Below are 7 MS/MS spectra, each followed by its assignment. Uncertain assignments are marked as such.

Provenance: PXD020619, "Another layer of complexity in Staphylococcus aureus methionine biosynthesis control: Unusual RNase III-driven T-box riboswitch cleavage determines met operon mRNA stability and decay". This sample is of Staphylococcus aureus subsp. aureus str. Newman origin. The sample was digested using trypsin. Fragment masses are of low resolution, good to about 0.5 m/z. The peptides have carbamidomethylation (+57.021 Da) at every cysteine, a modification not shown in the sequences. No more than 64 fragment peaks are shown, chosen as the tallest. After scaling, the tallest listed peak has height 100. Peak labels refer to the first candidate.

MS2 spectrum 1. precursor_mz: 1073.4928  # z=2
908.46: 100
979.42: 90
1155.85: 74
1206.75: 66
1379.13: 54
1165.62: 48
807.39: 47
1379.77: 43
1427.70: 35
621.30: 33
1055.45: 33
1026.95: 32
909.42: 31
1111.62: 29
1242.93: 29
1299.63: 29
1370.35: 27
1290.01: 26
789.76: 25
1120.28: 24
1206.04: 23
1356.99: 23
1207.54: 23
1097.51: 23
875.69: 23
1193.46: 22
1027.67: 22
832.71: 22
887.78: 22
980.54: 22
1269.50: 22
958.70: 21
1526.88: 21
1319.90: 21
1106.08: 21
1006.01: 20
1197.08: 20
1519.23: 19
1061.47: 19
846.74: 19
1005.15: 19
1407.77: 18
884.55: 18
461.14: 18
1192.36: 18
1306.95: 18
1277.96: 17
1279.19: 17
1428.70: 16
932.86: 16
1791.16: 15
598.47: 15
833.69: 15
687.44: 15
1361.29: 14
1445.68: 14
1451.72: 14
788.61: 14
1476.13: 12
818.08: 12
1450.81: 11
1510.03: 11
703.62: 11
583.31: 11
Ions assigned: none
Proposed peptide: not identified

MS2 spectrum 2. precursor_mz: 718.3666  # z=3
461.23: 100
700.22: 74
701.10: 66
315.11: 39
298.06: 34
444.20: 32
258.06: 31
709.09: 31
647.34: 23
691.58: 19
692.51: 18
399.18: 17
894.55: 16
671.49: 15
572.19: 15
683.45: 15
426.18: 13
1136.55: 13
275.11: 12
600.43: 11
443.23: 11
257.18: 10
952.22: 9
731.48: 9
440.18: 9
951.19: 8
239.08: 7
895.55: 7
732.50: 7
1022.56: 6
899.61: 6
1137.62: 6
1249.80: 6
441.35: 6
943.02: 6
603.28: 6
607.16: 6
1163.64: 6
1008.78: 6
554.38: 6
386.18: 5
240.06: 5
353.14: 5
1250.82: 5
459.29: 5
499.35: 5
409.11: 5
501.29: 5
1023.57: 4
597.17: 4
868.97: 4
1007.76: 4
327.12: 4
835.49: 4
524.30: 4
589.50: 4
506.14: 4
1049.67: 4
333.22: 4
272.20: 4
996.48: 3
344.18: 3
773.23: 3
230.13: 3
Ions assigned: none
Proposed peptide: no reliable match

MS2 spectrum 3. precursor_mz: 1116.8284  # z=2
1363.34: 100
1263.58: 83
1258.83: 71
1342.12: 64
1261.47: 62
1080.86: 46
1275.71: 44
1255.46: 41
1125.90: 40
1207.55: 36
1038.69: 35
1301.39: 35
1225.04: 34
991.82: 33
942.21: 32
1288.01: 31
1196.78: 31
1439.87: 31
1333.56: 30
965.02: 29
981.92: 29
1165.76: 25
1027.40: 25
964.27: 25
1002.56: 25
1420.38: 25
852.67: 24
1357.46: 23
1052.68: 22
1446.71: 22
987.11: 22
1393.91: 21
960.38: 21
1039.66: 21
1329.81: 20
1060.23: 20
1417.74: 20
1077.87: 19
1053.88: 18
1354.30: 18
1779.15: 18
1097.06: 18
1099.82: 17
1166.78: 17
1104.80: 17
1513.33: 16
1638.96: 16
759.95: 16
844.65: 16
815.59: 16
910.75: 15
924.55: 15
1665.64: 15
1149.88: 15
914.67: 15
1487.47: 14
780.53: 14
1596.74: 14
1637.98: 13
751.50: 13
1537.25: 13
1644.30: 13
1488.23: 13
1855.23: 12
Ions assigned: none
Proposed peptide: unknown

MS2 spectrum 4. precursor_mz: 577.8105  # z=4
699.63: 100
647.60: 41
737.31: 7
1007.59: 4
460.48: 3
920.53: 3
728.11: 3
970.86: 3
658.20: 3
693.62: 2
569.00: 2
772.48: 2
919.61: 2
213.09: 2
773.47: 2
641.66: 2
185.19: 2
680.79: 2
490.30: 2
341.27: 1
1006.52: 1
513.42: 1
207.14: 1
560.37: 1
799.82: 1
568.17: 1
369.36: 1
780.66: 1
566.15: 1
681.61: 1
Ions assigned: y17³⁺ 647.60; y11²⁺ 658.20; y19³⁺ 699.63; y20³⁺ 737.31; y17²⁺ 970.86
Proposed peptide: VIGVPGDKVEYKNDTLYVNGK
Match probability: 90%

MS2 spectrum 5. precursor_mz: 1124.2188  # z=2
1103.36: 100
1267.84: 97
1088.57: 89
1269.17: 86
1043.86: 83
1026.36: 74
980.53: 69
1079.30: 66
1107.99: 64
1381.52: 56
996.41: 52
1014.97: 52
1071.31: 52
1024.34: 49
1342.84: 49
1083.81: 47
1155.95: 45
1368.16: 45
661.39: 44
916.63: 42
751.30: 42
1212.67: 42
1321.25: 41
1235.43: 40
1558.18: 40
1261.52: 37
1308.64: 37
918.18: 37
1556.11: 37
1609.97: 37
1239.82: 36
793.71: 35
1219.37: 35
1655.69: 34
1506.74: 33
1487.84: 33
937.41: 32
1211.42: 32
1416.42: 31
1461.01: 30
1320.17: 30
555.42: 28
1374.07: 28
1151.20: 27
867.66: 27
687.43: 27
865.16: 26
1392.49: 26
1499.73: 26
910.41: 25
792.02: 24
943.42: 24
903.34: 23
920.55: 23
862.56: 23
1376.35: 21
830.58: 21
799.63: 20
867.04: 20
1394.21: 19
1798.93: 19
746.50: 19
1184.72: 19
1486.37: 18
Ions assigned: none
Proposed peptide: no peptide assigned

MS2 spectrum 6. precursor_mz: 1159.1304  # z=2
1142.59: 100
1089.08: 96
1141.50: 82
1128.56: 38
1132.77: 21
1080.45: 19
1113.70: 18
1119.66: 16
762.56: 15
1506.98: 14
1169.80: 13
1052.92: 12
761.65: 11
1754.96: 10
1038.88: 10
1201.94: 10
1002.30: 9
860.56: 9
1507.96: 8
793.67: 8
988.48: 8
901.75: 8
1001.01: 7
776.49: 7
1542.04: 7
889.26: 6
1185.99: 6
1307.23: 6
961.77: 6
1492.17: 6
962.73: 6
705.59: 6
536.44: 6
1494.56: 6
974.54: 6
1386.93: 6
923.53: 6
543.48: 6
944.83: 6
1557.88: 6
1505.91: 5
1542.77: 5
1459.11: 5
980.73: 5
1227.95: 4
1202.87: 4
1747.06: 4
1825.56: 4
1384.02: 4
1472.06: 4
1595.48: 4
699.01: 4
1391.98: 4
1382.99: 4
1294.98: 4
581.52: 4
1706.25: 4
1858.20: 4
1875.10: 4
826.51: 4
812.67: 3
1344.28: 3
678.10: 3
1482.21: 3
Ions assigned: none
Proposed peptide: unidentified

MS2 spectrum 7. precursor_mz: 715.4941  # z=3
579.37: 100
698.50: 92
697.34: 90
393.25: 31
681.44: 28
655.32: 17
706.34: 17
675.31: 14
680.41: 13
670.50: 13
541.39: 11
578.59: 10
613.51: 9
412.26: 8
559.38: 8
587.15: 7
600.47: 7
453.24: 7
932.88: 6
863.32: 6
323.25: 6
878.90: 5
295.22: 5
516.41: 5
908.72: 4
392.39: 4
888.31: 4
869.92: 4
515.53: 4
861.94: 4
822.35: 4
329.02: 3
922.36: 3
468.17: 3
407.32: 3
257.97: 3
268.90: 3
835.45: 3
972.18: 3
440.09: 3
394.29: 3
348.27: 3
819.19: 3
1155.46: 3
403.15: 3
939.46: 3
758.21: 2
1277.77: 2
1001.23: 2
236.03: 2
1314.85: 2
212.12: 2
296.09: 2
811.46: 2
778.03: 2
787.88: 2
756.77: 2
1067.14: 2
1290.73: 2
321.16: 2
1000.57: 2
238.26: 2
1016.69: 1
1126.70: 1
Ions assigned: none
Proposed peptide: unknown